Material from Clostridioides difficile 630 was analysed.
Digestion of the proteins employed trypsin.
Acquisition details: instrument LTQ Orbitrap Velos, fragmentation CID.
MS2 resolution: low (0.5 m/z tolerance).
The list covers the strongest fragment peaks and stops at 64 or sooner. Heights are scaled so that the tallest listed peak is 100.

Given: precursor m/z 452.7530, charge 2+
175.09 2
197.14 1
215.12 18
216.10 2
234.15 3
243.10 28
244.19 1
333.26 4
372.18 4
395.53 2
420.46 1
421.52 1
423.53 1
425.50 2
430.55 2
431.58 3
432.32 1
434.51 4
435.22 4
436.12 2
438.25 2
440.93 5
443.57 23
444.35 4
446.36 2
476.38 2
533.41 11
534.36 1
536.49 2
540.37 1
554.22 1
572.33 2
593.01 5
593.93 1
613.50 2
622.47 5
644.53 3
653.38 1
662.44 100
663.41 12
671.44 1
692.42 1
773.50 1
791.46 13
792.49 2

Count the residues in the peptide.
Number of residues: 8.

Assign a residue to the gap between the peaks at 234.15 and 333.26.
The distance between the peaks is 99.11, which fits the residue mass of valine (V), 99.07.

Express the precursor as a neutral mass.
Taking the proton mass 1.00728 off the m/z and then multiplying by 2 gives 903.491 Da.

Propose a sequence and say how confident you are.
LEESIVSK (99%)

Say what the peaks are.
215.12 (a2+); 234.15 (y2+); 243.10 (b2+); 333.26 (y3+); 372.18 (b3+); 443.57 (precursor-H2O++); 446.36 (y4+); 533.41 (y5+); 534.36 (y5+ iso1); 644.53 (y6-H2O+); 662.44 (y6+); 663.41 (y6+ iso1); 791.46 (y7+); 792.49 (y7+ iso1)

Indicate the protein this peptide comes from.
Selenocysteine-specific elongation factor (selB, Q182I0), residues 325 to 332.

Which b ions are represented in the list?
b2 and b3.

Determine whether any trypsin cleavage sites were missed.
No missed sites.